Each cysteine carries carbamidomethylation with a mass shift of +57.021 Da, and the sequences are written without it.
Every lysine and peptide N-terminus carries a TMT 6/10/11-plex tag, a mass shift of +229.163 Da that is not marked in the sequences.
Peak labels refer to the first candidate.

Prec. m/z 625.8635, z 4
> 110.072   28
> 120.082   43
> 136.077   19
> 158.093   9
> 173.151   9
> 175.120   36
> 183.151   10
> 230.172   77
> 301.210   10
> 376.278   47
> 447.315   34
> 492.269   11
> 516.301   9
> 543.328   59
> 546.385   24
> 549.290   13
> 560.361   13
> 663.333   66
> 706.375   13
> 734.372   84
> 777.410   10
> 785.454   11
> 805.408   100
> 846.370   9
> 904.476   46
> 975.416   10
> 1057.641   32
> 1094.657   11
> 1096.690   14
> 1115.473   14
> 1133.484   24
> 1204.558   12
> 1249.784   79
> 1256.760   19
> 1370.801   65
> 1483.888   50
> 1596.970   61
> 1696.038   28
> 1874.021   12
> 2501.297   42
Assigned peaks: {"y1 +R": 175.120, "y5": 543.328, "y7 +LE": 785.454, "y9 +NK": 1256.760, "y10 +N": 1370.801, "y11 +L": 1483.888, "y12 +L": 1596.970, "y13 +V": 1696.038, "b2 +FD": 492.269, "b3 +G": 549.290, "b4 +N": 663.333, "b5 +A": 734.372, "b6 +A": 805.408, "b7 +V": 904.476, "y1-NH3": 158.093, "a5": 706.375, "a6": 777.410, "imm F": 120.082, "cleaved tag": 230.172}
Candidates: {"FDGNAAVLLNNKLEPIGTR": "99%"}
PTMs: only the fixed ones
Error: +1.4 ppm
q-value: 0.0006
Measured neutral mass: 2499.425 Da
Order not fixed by the main ion series: F1-D2, N11-K12, L13-E14, P15-T18

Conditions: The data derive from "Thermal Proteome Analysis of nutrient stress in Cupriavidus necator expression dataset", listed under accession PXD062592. Sample from Cupriavidus necator H16. Sample details: strain: H16; material: cells. Digested with trypsin. Instrument for these spectra: Q Exactive. Fragment m/z values are singly charged equivalents where a charge could be assigned, and as recorded otherwise.